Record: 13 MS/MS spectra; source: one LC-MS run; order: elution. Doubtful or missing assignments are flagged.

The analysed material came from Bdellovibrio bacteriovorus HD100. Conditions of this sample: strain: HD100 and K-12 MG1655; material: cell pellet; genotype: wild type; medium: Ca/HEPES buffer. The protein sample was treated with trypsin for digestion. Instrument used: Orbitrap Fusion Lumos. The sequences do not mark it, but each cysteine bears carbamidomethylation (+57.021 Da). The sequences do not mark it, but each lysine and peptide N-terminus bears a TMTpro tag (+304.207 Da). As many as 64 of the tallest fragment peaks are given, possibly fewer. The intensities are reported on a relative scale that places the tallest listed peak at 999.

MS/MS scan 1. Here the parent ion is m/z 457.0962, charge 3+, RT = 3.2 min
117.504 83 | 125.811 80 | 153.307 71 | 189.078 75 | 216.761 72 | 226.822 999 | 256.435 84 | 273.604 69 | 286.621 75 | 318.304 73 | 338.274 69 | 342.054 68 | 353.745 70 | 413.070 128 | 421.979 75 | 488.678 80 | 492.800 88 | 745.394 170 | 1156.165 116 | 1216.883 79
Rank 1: no reliable match

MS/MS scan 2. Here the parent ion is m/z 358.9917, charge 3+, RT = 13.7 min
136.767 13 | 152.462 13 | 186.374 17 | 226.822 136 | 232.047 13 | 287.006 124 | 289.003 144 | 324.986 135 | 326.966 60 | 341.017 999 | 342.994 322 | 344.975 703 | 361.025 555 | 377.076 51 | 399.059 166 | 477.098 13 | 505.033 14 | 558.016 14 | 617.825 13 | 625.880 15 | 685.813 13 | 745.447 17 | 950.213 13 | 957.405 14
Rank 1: no peptide assigned

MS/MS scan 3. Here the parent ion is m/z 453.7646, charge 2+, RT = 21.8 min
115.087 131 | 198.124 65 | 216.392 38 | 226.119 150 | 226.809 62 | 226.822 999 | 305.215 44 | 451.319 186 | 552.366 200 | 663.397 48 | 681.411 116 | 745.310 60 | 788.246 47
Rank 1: unidentified

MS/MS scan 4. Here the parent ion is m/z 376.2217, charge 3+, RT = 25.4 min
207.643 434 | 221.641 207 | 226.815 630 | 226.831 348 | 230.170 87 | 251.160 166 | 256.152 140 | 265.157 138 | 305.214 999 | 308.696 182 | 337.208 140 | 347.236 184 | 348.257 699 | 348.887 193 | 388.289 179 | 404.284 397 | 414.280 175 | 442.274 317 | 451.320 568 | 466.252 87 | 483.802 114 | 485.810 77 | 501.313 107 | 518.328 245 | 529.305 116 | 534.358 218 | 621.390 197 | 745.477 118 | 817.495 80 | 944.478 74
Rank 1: no peptide assigned

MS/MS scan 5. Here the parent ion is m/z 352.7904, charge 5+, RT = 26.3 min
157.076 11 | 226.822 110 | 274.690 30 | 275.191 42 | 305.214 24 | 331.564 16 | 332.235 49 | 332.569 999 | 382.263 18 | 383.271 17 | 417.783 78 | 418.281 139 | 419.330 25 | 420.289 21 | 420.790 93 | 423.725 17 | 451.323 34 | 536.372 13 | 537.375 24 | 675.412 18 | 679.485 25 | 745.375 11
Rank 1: not identified

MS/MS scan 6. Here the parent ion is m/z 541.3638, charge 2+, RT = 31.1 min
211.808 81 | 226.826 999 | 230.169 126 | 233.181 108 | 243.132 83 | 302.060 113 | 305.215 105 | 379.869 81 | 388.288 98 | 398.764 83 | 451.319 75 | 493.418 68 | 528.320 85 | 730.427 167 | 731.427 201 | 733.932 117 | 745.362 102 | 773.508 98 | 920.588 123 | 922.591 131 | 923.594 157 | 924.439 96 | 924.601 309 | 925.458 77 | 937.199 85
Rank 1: unassigned

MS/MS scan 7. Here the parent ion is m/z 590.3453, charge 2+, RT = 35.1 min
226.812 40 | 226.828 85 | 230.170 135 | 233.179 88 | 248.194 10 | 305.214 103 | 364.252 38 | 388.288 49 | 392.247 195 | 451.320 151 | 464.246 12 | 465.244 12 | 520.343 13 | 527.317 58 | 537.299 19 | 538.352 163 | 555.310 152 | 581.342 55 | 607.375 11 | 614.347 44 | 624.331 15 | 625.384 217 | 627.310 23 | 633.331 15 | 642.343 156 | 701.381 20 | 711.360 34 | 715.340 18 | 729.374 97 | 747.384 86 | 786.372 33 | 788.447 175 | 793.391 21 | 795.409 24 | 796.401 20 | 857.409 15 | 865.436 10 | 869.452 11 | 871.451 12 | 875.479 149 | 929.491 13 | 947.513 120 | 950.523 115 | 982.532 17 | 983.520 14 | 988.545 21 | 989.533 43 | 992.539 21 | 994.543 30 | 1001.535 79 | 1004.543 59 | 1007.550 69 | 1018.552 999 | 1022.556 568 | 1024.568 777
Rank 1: not identified

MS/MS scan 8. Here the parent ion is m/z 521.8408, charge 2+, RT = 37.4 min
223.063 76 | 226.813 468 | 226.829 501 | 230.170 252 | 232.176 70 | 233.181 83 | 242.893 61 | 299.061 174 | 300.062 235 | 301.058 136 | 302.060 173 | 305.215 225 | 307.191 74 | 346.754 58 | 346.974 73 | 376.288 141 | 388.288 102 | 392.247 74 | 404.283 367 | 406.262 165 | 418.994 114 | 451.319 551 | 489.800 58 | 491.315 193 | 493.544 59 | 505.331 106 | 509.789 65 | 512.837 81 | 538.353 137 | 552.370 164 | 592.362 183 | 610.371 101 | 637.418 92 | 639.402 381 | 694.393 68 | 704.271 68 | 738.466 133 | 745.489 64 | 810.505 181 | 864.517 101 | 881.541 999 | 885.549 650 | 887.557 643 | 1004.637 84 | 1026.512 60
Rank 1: no peptide assigned

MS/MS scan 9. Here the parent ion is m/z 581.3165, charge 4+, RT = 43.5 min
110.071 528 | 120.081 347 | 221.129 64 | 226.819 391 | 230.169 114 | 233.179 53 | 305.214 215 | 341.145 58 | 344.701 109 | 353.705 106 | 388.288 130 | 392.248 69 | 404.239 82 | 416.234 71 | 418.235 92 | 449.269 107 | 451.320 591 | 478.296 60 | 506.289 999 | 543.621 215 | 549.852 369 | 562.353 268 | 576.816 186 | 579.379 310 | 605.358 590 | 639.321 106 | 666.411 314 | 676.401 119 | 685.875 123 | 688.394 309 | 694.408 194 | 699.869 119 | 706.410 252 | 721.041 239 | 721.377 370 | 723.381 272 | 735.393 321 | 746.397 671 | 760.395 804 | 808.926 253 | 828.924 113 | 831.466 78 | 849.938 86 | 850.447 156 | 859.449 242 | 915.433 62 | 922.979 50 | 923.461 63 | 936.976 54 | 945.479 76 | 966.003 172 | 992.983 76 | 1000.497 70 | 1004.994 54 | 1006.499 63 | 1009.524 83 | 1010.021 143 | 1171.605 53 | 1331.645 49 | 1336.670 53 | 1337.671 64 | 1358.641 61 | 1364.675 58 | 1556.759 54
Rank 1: no reliable match

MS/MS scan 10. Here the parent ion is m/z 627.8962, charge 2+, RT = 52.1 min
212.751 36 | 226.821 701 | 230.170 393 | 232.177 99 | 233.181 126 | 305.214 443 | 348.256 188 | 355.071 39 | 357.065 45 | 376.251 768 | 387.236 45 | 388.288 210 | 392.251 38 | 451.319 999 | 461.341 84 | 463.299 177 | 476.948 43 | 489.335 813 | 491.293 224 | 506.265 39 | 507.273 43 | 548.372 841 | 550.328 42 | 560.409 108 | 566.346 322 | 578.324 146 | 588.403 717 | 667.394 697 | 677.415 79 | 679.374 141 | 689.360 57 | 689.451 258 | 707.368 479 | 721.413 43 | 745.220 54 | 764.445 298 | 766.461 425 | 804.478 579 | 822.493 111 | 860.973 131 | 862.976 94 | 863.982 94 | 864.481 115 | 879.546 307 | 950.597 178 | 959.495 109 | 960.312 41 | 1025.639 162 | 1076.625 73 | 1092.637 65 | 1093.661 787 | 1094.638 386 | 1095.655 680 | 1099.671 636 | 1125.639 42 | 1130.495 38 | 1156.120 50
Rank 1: unassigned

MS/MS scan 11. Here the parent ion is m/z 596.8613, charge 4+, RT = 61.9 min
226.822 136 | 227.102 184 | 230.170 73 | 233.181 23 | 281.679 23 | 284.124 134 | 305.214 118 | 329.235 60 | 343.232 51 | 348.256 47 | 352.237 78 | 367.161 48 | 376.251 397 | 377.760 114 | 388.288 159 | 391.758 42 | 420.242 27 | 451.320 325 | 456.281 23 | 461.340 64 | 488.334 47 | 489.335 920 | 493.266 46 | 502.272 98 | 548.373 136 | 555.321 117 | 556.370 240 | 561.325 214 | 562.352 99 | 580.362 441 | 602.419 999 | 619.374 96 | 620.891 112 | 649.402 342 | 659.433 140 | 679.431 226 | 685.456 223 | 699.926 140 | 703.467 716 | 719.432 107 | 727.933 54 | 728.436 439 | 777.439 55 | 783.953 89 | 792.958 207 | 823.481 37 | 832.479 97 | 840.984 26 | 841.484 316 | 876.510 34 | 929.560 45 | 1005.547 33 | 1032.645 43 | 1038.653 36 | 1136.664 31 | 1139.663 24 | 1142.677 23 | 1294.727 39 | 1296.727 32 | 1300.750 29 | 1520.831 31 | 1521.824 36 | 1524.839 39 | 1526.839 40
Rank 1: unassigned

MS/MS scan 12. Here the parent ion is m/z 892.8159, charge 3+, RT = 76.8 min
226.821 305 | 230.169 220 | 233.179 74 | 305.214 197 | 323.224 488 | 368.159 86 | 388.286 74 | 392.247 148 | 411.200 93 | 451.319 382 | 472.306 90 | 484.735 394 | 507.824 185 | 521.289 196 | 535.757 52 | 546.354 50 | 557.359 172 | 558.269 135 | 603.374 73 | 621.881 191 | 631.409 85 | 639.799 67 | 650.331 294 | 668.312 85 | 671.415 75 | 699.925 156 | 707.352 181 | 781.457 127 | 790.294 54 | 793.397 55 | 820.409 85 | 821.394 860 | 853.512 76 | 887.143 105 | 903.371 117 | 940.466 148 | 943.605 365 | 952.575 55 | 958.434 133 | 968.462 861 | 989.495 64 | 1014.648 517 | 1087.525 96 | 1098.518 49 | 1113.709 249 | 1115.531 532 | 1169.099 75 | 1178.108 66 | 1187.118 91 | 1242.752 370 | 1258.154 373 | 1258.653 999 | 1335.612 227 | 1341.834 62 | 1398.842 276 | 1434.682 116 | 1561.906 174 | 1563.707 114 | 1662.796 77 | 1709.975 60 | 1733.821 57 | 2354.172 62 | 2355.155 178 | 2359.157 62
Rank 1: no reliable match

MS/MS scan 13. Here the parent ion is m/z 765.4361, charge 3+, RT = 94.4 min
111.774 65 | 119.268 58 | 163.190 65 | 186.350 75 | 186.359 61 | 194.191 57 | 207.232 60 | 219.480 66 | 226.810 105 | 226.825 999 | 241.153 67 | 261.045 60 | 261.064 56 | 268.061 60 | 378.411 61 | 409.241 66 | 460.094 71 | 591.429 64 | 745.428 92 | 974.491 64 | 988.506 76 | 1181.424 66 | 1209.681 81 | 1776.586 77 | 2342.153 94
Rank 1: no confident match